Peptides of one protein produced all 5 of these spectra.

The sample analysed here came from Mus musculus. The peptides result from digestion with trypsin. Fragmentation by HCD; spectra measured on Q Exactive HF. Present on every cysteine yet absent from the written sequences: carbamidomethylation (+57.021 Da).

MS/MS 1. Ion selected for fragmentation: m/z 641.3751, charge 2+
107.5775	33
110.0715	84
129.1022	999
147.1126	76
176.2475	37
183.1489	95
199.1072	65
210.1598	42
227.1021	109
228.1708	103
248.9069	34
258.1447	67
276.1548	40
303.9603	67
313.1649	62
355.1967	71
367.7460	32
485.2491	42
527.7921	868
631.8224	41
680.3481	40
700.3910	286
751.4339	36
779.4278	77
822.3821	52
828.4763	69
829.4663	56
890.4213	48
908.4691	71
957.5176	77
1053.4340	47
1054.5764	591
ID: KVPEKPEVVEK
Match confidence: secure
Matched peaks: [(129.1022, "y1-H2O"), (147.1126, "y1"), (199.1072, "int. PE-CO"), (210.1598, "b2-H2O"), (227.1021, "int. PE"), (228.1708, "b2"), (258.1447, "y2-H2O"), (276.1548, "y2"), (355.1967, "int. PEK"), (527.7921, "y9(2+)"), (700.3910, "y6"), (828.4763, "y7"), (957.5176, "y8"), (1054.5764, "y9")]

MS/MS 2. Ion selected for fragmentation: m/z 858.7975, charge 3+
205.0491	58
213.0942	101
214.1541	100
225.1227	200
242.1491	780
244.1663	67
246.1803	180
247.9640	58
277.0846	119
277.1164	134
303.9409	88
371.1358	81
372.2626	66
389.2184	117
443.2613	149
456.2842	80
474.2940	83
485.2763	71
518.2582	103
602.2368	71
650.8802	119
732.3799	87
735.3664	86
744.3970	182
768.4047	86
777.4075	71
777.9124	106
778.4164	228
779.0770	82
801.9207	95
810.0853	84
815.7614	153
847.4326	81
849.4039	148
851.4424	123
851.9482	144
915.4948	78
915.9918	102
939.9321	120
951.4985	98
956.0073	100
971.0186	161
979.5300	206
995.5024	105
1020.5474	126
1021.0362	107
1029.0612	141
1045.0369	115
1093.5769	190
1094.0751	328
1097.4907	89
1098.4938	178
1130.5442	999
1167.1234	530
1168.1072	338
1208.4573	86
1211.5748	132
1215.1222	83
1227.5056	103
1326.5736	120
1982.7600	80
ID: LQFEVQKVDRPVDTSETKEVVK
Match confidence: secure
Matched peaks: [(214.1541, "a2"), (225.1227, "b2-NH3"), (242.1491, "b2"), (246.1803, "y2"), (389.2184, "b3"), (456.2842, "y4-H2O"), (474.2940, "y4"), (518.2582, "b4"), (744.3970, "y13(2+)"), (777.9124, "b13(2+)"), (778.4164, "y20(3+)"), (801.9207, "y14(2+)"), (851.4424, "y15(2+)"), (851.9482, "y15(2+)+i"), (915.4948, "y16(2+)"), (915.9918, "y16(2+)+i"), (971.0186, "y17-NH3(2+)"), (979.5300, "y17(2+)"), (1020.5474, "y9"), (1029.0612, "y18(2+)"), (1093.5769, "y19(2+)"), (1094.0751, "y19(2+)+i"), (1167.1234, "y20(2+)")]

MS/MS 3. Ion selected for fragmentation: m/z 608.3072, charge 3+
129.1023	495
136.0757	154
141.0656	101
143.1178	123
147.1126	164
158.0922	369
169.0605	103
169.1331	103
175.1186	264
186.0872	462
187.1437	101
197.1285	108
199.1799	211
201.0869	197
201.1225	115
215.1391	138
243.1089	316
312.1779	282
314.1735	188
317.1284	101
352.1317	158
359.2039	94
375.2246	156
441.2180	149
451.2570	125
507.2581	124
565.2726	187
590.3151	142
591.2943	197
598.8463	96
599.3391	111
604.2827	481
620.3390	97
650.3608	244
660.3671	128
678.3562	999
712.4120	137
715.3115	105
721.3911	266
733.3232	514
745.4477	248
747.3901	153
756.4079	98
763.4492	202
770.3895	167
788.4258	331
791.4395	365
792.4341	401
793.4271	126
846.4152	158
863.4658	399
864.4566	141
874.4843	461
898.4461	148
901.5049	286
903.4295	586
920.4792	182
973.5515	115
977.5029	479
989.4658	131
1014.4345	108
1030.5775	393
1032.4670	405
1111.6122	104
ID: YRSTGLIEGLEYEHR
Match confidence: secure
Matched peaks: [(136.0757, "immonium Y"), (158.0922, "y1-NH3"), (175.1186, "y1"), (312.1779, "y2"), (441.2180, "y3"), (565.2726, "b5"), (604.2827, "y4"), (650.3608, "a6"), (678.3562, "b6"), (715.3115, "y5-H2O"), (733.3232, "y5"), (763.4492, "a7"), (791.4395, "b7"), (846.4152, "y6"), (903.4295, "y7"), (920.4792, "b8"), (977.5029, "b9"), (1032.4670, "y8")]
Likely also present: NAGVEGSLIVEK/2 at m/z 608.33, with y1 147.1126, b2 186.0872, b3 243.1089, y3 375.2246, y7 745.4477, y8 874.4843, y9 973.5515, y10 1030.5775

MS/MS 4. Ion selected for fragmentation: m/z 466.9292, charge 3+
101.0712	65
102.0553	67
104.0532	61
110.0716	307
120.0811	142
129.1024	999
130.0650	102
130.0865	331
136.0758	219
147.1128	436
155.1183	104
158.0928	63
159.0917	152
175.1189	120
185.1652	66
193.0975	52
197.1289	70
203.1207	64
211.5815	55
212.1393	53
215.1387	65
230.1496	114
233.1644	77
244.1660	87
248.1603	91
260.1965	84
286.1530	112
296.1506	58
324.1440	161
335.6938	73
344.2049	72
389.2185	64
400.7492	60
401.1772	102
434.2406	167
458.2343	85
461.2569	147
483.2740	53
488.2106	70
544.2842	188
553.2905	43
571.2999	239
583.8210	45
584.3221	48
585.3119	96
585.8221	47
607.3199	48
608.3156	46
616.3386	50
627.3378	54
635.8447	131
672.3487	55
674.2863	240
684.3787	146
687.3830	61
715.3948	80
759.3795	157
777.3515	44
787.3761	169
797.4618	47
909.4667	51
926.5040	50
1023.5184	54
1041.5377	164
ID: KTKDELLHWTK
Match confidence: secure
Matched peaks: [(102.0553, "immonium E"), (110.0716, "immonium H"), (129.1024, "y1-H2O"), (130.0865, "y1-NH3"), (147.1128, "y1"), (159.0917, "immonium W"), (212.1393, "b2-H2O"), (230.1496, "b2"), (248.1603, "y2"), (286.1530, "y4(2+)"), (296.1506, "int. HW-CO"), (324.1440, "int. HW"), (434.2406, "y3"), (461.2569, "parent-NH3(3+)"), (483.2740, "b8(2+)"), (553.2905, "y4-H2O"), (571.2999, "y4"), (585.3119, "y9(2+)"), (627.3378, "y10-NH3(2+)"), (635.8447, "y10(2+)"), (684.3787, "y5"), (715.3948, "b6"), (797.4618, "y6"), (909.4667, "y7-NH3"), (926.5040, "y7"), (1023.5184, "y8-H2O"), (1041.5377, "y8")]

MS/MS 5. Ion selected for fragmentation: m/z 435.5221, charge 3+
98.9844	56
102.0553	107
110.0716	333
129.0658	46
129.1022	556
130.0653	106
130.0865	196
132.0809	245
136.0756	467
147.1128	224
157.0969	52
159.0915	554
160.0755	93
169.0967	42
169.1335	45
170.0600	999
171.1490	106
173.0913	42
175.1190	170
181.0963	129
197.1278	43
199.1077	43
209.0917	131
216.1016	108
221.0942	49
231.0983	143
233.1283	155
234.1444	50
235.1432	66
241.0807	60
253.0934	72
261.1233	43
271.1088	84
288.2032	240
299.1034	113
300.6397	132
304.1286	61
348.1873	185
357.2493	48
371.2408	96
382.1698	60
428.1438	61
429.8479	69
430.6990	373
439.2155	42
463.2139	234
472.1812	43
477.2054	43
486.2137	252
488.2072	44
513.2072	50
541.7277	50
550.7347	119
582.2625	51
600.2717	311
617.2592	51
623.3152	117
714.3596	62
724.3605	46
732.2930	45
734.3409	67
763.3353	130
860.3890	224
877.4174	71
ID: WEEPYHDGGSK
Match confidence: secure
Matched peaks: [(102.0553, "immonium E"), (110.0716, "immonium H"), (129.1022, "y1-H2O"), (130.0865, "y1-NH3"), (136.0756, "immonium Y"), (147.1128, "y1"), (159.0915, "immonium W"), (233.1283, "int. PY-CO"), (234.1444, "y2"), (253.0934, "int. HD"), (261.1233, "int. PY"), (300.6397, "y6(2+)"), (348.1873, "y4"), (382.1698, "y7(2+)"), (429.8479, "parent-NH3(3+)"), (430.6990, "y8(2+)"), (463.2139, "y5"), (486.2137, "y9-H2O(2+)"), (513.2072, "int. PYHD"), (550.7347, "y10-H2O(2+)"), (582.2625, "y6-H2O"), (600.2717, "y6"), (763.3353, "y7"), (860.3890, "y8")]

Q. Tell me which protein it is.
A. Titin (Ttn, A2ASS6).